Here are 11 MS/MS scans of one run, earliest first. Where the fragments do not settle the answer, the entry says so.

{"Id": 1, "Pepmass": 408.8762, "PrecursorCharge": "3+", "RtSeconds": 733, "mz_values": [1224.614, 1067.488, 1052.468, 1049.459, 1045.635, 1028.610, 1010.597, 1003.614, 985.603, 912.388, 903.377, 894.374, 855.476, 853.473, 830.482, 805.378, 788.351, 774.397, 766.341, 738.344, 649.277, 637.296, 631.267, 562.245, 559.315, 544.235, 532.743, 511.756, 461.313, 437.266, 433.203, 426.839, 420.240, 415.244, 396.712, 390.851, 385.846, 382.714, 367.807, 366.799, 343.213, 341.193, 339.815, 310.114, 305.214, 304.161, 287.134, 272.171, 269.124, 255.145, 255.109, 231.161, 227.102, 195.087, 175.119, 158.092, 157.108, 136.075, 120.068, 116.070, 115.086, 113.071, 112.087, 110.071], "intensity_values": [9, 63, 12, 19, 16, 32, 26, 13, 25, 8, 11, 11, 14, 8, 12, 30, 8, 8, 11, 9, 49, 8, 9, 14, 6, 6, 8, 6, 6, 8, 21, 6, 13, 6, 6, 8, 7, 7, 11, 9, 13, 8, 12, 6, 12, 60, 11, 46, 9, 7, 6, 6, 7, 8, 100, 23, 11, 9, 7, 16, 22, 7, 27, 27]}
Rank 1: [TMTpro]-DRSEEER (prob. 0.99)
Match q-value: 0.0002
Observed mass: 1223.607 Da
What each peak is: 175.119 y1+, 304.161 y2+, 433.203 y3+, 562.245 y4+, 649.277 y5+, 805.378 y6+, 420.240 b1+, 396.712 b4++, 157.108 y1-H2O+, 158.092 y1-NH3+, 287.134 y2-NH3+, 544.235 y4-H2O+, 631.267 y5-H2O+, 788.351 y6-NH3+, 559.315 b2-NH3+, 1224.614 precursor+, 112.087 imm. R-NH3, 305.214 whole tag

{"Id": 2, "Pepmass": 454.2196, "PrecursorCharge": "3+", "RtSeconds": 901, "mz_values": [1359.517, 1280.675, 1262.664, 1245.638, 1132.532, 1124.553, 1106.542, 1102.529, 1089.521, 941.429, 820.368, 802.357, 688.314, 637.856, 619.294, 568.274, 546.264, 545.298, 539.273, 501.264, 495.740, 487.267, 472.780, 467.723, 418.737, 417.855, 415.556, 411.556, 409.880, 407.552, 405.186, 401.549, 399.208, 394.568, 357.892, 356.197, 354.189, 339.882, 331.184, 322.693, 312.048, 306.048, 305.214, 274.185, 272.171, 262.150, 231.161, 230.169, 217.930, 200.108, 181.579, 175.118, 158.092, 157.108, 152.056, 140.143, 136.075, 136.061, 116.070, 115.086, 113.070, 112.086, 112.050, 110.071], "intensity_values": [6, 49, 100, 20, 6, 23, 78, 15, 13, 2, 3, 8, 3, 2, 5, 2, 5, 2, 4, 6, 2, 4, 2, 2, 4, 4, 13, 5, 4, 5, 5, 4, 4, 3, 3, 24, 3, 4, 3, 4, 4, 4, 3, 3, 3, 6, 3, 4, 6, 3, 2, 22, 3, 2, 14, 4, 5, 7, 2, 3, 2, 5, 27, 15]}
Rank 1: [TMTpro]-RGGS[Phospho]GYHSR (prob. 0.90)
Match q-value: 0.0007
Observed mass: 1359.637 Da
What each peak is: 175.118 y1+, 262.150 y2+, 399.208 y3+, 200.108 y3++, 619.294 y5+, 231.161 b1++, 157.108 y1-H2O+, 158.092 y1-NH3+, 688.314 y6-H3PO4+, 802.357 y8-H3PO4+, 322.693 b4-H3PO4++, 501.264 b7-H3PO4++, 110.071 imm. H, 112.086 imm. R-NH3, 136.075 imm. Y, 305.214 whole tag

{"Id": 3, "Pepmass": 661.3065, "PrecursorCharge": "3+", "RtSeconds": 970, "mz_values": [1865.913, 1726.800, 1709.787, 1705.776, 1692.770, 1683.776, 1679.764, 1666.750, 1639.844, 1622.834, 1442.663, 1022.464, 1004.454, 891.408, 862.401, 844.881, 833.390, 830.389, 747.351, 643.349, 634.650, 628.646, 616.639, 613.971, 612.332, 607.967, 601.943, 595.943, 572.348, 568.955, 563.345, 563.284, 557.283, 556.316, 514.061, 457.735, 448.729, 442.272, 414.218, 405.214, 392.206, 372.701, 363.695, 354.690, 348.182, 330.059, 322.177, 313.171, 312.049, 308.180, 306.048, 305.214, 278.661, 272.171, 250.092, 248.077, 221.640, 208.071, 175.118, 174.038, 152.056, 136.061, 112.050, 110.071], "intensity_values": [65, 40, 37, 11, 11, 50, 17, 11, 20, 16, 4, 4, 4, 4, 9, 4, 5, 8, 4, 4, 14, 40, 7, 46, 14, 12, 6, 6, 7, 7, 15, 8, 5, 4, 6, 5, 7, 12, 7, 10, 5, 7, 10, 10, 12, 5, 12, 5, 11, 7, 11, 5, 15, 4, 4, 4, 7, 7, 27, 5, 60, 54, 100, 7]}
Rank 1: [TMTpro]-HNST[Phospho]TSSTSSGGYRR (prob. 0.50); or [TMTpro]-HNSTT[Phospho]SSTSSGGYRR (prob. 0.30); or [TMTpro]-HNS[Phospho]TTSSTSSGGYRR (prob. 0.10); or [TMTpro]-HNSTTS[Phospho]STSSGGYRR (prob. 0.05)
These differ only in where the modification sits.
Observed mass: 1980.898 Da
What each peak is (first sequence): 175.118 y1+, 348.182 y6++, 442.272 b1+, 221.640 b1++, 556.316 b2+, 278.661 b2++, 643.349 b3+, 322.177 b3++, 1442.663 y14-H3PO4+, 313.171 b3-H2O++, 363.695 b4-H3PO4++, 414.218 b5-H3PO4++, 457.735 b6-H3PO4++, 628.646 precursor-H3PO4+++, 110.071 imm. H, 305.214 whole tag

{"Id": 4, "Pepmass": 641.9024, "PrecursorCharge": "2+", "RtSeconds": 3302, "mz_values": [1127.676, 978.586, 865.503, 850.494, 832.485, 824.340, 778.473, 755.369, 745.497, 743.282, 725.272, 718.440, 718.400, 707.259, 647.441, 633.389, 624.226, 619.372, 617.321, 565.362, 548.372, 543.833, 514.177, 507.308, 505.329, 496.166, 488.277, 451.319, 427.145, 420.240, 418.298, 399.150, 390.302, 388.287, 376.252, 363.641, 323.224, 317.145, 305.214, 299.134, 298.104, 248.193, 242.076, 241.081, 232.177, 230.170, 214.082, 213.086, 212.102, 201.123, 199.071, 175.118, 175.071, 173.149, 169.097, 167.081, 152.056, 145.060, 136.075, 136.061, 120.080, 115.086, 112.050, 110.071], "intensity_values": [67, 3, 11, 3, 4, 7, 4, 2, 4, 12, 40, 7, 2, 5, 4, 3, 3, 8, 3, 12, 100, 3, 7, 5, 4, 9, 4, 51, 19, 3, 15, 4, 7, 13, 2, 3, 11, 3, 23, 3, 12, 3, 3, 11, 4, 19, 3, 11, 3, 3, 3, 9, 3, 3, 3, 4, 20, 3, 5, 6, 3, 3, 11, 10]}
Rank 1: [TMTpro]-VTNVGGK[TMTpro] (prob. 0.20); or [TMTpro]-VTNGVGK[TMTpro] (prob. 0.15); or something else (prob. 0.65)
These differ by one swap of neighbours.
Observed mass: 1281.790 Da
What each peak is (first sequence): 451.319 y1+, 565.362 y3+, 778.473 y5+, 505.329 b2+, 619.372 b3+, 718.440 b4+, 832.485 b6+, 633.389 precursor-NH3++, 305.214 whole tag

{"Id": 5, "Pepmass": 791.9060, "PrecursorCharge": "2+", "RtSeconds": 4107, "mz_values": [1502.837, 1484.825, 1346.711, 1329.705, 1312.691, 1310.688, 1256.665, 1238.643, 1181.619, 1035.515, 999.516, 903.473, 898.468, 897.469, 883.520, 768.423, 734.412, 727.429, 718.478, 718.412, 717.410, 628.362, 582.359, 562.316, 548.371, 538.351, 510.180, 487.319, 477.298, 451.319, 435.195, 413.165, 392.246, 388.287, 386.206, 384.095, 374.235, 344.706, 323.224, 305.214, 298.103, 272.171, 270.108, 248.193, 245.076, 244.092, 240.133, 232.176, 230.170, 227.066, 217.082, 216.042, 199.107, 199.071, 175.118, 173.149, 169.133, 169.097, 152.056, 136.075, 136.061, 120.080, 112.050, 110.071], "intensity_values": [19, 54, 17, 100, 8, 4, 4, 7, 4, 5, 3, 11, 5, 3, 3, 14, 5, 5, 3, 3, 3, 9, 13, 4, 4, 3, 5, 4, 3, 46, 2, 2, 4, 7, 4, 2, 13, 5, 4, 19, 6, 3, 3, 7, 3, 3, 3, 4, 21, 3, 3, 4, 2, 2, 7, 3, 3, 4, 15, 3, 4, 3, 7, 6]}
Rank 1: [TMTpro]-S[Phospho]LTEGEMK[TMTpro] (prob. 0.50); or [TMTpro]-SLT[Phospho]EGEMK[TMTpro] (prob. 0.45)
These differ only in where the modification sits.
Observed mass: 1581.797 Da
What each peak is (first sequence): 451.319 y1+, 582.359 y2+, 768.423 y4+, 897.469 y5+, 487.319 b2-H3PO4+, 717.410 b4-H3PO4+, 903.473 b6-H3PO4+, 305.214 whole tag

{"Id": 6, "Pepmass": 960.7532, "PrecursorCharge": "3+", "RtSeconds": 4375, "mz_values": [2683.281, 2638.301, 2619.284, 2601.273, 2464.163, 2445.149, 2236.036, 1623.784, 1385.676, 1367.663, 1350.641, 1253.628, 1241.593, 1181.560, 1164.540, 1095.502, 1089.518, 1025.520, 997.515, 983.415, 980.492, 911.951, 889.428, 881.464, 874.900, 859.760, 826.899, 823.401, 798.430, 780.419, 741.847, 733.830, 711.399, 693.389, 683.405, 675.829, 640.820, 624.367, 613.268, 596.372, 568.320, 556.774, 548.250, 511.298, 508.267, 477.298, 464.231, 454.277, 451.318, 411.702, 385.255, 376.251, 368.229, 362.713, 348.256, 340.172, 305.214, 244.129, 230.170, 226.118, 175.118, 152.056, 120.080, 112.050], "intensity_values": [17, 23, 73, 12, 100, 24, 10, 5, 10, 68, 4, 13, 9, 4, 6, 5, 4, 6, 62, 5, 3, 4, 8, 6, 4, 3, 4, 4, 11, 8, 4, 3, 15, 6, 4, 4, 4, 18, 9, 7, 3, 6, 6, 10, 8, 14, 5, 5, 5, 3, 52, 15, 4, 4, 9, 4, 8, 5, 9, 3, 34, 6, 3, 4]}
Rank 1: [TMTpro]-ATFSSM[Oxidation]S[Phospho]GLDSVSDSGEGRGS[Phospho]PLR (prob. 0.60); or [TMTpro]-ATFSSM[Oxidation]SGLDS[Phospho]VSDSGEGRGS[Phospho]PLR (prob. 0.20); or [TMTpro]-ATFSSM[Oxidation]SGLDSVS[Phospho]DSGEGRGS[Phospho]PLR (prob. 0.10); or [TMTpro]-ATFSS[Phospho]M[Oxidation]SGLDSVSDSGEGRGS[Phospho]PLR (prob. 0.10)
These differ only in where the modification sits.
Observed mass: 2879.238 Da
What each peak is (first sequence): 175.118 y1+, 385.255 y3+, 411.702 y7++, 1095.502 y10+, 548.250 y10++, 376.251 b1+, 477.298 b2+, 624.367 b3+, 711.399 b4+, 798.430 b5+, 368.229 y3-NH3+, 454.277 y4-H3PO4+, 511.298 y5-H3PO4+, 362.713 y7-H3PO4++, 997.515 y10-H3PO4+, 556.774 y11-H3PO4++, 1385.676 y14-H3PO4+, 693.389 b4-H2O+, 780.419 b5-H2O+, 881.464 b6-CH4SO+, 348.256 a1+, 596.372 a3+, 683.405 a4+, 120.080 imm. F, 305.214 whole tag

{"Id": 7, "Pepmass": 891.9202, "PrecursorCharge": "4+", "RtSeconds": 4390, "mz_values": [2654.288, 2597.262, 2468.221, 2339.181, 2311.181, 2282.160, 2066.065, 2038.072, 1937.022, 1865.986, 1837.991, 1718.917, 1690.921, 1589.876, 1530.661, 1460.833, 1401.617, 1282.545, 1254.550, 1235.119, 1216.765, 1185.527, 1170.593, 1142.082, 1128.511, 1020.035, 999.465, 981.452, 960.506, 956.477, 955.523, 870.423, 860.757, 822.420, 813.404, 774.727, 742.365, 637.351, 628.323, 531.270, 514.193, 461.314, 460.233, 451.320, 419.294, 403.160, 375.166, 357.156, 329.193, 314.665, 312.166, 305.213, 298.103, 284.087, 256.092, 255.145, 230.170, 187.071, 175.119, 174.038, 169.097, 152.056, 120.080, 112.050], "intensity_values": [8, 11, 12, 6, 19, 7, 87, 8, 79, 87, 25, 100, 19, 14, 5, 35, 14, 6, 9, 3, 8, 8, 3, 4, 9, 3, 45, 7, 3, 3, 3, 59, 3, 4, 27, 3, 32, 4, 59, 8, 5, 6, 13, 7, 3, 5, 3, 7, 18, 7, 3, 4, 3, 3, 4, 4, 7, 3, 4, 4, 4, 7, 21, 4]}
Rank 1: [TMTpro]-RPK[TMTpro]PEEDEEFAEFS[Phospho]GEEGANPAMGPR (prob. 0.99)
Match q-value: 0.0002
Observed mass: 3563.652 Da
What each peak is: 175.119 y1+, 329.193 y3+, 460.233 y4+, 531.270 y5+, 628.323 y6+, 314.665 y6++, 742.365 y7+, 813.404 y8+, 870.423 y9+, 999.465 y10+, 1128.511 y11+, 1185.527 y12+, 461.314 b1+, 1216.765 b5+, 1460.833 b7+, 1589.876 b8+, 1718.917 b9+, 1865.986 b10+, 1937.022 b11+, 2066.065 b12+, 255.145 y2-NH3+, 312.166 y3-NH3+, 981.452 y10-H2O+, 1254.550 y13-H3PO4+, 1401.617 y14-H3PO4+, 1530.661 y15-H3PO4+, 960.506 b11-NH3++, 2282.160 b14-H3PO4+, 2339.181 b15-H3PO4+, 2468.221 b16-H3PO4+, 2597.262 b17-H3PO4+, 2654.288 b18-H3PO4+, 1690.921 a9+, 1837.991 a10+, 2038.072 a12+, 169.097 int PA, 187.071 int GE, 357.156 int PAMG, 120.080 imm. F, 305.213 whole tag

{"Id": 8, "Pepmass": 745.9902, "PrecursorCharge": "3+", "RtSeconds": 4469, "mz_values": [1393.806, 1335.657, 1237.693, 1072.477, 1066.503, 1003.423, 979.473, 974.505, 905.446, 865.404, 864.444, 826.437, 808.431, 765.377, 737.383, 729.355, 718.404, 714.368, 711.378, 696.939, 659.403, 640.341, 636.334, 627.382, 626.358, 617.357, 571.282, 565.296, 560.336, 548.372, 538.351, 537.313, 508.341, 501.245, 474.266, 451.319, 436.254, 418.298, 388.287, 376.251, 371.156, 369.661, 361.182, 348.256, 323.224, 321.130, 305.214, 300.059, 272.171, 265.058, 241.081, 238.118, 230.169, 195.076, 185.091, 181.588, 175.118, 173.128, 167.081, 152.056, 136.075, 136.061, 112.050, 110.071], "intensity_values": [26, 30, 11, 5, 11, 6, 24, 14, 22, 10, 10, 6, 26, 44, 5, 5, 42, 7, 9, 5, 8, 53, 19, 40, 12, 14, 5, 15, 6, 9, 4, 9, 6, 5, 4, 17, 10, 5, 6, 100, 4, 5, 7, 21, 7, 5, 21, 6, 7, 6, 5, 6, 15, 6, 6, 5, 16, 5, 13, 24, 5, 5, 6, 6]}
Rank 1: [TMTpro]-MEAEVDSPS[Phospho]PAPS[Phospho]LGER (prob. 0.95)
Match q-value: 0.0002
Observed mass: 2234.949 Da
What each peak is: 175.118 y1+, 361.182 y3+, 474.266 y4+, 369.661 y6++, 436.254 b1+, 565.296 b2+, 636.334 b3+, 765.377 b4+, 864.444 b5+, 979.473 b6+, 1066.503 b7+, 640.341 y6-H3PO4+, 711.378 y7-H3PO4+, 808.431 y8-H3PO4+, 1072.477 y10-H3PO4+, 737.383 a4+, 305.214 whole tag

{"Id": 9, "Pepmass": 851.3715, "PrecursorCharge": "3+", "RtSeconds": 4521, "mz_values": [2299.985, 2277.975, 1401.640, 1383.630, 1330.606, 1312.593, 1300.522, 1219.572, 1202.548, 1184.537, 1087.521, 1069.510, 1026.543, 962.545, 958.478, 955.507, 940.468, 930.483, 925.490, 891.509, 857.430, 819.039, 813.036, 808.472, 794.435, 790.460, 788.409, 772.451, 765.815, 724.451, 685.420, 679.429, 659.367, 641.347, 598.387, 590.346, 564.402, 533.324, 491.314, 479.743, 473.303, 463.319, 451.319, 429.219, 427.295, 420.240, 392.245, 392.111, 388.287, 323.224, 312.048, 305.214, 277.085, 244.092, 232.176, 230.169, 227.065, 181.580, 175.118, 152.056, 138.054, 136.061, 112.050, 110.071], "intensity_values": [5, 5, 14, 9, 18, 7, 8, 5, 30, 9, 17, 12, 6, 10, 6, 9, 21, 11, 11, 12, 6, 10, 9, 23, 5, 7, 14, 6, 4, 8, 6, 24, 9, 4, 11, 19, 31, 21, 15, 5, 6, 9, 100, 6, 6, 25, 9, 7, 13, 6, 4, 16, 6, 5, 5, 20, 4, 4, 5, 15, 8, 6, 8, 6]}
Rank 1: [TMTpro]-DIGS[Phospho]ES[Phospho]TEDQAM[Oxidation]EDIK[TMTpro] (prob. 0.55); or [TMTpro]-DIGS[Phospho]EST[Phospho]EDQAM[Oxidation]EDIK[TMTpro] (prob. 0.30); or [TMTpro]-DIGSES[Phospho]T[Phospho]EDQAM[Oxidation]EDIK[TMTpro] (prob. 0.10)
These differ only in where the modification sits.
Observed mass: 2551.093 Da
What each peak is (first sequence): 451.319 y1+, 564.402 y2+, 679.429 y3+, 808.472 y4+, 955.507 y5+, 1026.543 y6+, 420.240 b1+, 533.324 b2+, 590.346 b3+, 790.460 y4-H2O+, 891.509 y5-CH4SO+, 962.545 y6-CH4SO+, 659.367 b4-H3PO4+, 788.409 b5-H3PO4+, 1300.522 b9-H3PO4+, 392.245 a1+, 392.111 int M[Oxidation]ED, 305.214 whole tag

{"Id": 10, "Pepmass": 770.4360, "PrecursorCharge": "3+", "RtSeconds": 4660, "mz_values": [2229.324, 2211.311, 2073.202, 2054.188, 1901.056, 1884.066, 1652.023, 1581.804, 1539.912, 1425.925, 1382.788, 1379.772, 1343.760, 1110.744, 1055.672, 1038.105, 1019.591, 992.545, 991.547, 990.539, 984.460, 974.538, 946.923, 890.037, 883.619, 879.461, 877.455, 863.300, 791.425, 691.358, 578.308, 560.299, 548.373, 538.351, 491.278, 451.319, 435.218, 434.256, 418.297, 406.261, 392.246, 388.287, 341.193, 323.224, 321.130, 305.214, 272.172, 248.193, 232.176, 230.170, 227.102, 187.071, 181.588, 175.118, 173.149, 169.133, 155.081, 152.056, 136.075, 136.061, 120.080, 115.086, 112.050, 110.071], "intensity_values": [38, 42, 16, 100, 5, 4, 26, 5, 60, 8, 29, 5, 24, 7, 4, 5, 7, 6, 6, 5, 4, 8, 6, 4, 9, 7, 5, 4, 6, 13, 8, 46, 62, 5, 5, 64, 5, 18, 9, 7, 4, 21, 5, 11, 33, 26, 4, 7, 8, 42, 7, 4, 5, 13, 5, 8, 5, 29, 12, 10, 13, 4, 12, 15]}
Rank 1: [TMTpro]-EGS[Phospho]PETLTNLK[TMTpro]K[TMTpro] (prob. 0.90); or [TMTpro]-EGSPET[Phospho]LTNLK[TMTpro]K[TMTpro] (prob. 0.05)
These differ only in where the modification sits.
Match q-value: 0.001
Observed mass: 2308.286 Da
What each peak is (first sequence): 451.319 y1+, 883.619 y2+, 1110.744 y4+, 1425.925 y7+, 1652.023 y9+, 434.256 b1+, 491.278 b2+, 560.299 b3-H3PO4+, 406.261 a1+, 305.214 whole tag

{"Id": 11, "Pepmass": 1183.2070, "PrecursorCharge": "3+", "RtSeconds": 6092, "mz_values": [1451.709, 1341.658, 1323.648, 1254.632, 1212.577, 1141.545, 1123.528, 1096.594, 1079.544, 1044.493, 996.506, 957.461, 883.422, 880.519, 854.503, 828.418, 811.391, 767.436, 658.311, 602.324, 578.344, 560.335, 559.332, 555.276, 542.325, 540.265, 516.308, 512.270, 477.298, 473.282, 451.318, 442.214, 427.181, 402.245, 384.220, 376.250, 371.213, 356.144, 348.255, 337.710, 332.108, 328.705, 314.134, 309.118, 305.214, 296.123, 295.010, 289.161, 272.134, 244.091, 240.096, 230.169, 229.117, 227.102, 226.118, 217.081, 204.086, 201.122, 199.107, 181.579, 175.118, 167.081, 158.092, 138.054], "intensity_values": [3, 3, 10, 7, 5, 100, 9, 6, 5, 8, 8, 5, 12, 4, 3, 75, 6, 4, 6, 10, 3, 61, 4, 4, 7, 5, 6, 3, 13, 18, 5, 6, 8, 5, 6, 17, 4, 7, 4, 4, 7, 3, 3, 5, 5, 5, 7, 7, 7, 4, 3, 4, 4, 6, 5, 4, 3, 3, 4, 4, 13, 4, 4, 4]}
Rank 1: [TMTpro]-ATT[Phospho]PQLTDVSEDLDQQS[Phospho]LPSEPEEALNR (prob. 0.60); or [TMTpro]-ATT[Phospho]PQLTDVS[Phospho]EDLDQQSLPSEPEEALNR (prob. 0.35); or [TMTpro]-ATT[Phospho]PQLT[Phospho]DVSEDLDQQSLPSEPEEALNR (prob. 0.05)
These differ only in where the modification sits.
Observed mass: 3546.599 Da
What each peak is (first sequence): 175.118 y1+, 289.161 y2+, 402.245 y3+, 473.282 y4+, 602.324 y5+, 828.418 y7+, 957.461 y8+, 1044.493 y9+, 1141.545 y10+, 1254.632 y11+, 376.250 b1+, 477.298 b2+, 658.311 b3+, 883.422 b5+, 996.506 b6+, 1212.577 b8+, 158.092 y1-NH3+, 272.134 y2-NH3+, 811.391 y7-NH3+, 1123.528 y10-H2O+, 1323.648 y12-H3PO4+, 1451.709 y13-H3PO4+, 560.335 b3-H3PO4+, 1079.544 b7-H2O+, 348.255 a1+, 199.107 int EP-CO, 201.122 int DL-CO, 217.081 int TD, 226.118 int PQ, 227.102 int EP, 229.117 int DL, 244.091 int DQ, 296.123 int PSE-H2O, 314.134 int PSE, 332.108 int SED, 356.144 int EPE, 427.181 int PEEA, 540.265 int PEEAL, 555.276 int PQLTD, 305.214 whole tag

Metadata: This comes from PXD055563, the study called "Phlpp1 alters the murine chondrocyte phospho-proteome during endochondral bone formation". The material is from Mus musculus. Sample conditions: material: chondrocytes; extract: phosphopeptide enriched (Fe-NTA); fraction: 01. The proteins had been digested by trypsin. Instrument = Orbitrap Fusion Lumos.